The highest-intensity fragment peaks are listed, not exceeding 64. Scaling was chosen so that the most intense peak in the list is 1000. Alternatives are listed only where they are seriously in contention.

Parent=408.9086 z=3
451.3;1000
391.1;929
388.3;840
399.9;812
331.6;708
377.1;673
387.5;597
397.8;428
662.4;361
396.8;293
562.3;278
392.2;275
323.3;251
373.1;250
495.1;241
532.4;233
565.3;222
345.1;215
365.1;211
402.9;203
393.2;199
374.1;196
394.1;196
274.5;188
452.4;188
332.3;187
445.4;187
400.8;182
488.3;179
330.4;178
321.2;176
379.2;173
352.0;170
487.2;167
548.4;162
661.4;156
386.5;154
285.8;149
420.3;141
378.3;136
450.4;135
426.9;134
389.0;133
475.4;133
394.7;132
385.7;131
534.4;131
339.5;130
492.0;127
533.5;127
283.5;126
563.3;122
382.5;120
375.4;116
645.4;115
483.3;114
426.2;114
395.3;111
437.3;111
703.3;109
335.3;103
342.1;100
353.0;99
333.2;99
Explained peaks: 387.5 (y6^2), 388.3 (b4^2), 565.3 (b2)
Leading candidate: [TMTpro]-M[Oxidation]LLPQFR
Confidence: probable
Modifications: a TMTpro tag on the N-terminus and oxidation on M1 | Elemental formula: C50[13C]7H94N12[15N]2O13S | Monoisotopic mass: 1223.7021 Da | Bond coverage: 3 of 6 | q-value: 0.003 | From protein: Tudor domain-containing protein 6 (TDRD6, O60522)

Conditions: Derived from Homo sapiens. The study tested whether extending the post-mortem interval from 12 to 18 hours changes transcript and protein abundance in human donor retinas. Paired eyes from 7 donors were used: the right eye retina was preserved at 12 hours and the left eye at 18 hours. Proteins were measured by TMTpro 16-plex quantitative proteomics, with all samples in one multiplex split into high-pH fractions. Conditions of this sample: material: retina (macular punch inferior to fovea); mixed in multiplex: post-mortem interval 12 h and 18 h, 7 donors; fraction: high pH fraction 22% acetonitrile. Cleaved with trypsin. Run on Orbitrap Eclipse, fragmented with CID. Low-resolution MS/MS; allow 0.5 m/z on fragment masses.